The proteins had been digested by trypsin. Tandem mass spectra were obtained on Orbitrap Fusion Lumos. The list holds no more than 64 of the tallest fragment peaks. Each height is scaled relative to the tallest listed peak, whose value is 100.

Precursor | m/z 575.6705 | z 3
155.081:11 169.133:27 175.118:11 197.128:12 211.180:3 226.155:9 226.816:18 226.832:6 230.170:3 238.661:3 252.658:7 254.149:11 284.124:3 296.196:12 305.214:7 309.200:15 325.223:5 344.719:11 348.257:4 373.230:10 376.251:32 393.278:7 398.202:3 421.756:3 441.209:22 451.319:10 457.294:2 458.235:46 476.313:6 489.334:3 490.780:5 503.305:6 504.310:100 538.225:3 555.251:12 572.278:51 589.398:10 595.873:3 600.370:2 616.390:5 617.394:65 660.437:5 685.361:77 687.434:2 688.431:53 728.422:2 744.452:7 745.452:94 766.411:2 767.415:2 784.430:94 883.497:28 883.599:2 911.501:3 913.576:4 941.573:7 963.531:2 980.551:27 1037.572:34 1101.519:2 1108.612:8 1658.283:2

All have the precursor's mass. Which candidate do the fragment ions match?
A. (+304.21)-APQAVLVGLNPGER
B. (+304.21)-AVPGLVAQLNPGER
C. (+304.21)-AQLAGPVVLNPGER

Choice C, (+304.21)-AQLAGPVVLNPGER. How many b and y ions does each candidate match? 5 for A, 5 for B and 16 for C.

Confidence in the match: almost certain
Identified fragments: 155.081 [internal-GP] | 169.133 [internal-PV-CO] | 175.118 [y1] | 197.128 [internal-PV] | 254.149 [internal-GPV] | 284.124 [internal-PGE] | 296.196 [internal-PVV] | 305.214 [intact tag] | 348.257 [a1] | 376.251 [b1] | 441.209 [y4-NH3] | 458.235 [y4] | 476.313 [a2] | 490.780 [y9++] | 504.310 [b2] | 555.251 [y5-NH3] | 572.278 [y5] | 589.398 [a3] | 600.370 [b3-NH3] | 617.394 [b3] | 660.437 [a4] | 685.361 [y6] | 688.431 [b4] | 728.422 [b5-NH3] | 745.452 [b5] | 784.430 [y7] | 883.497 [y8] | 913.576 [a7] | 941.573 [b7] | 963.531 [y9-NH3] | 980.551 [y9] | 1037.572 [y10] | 1108.612 [y11]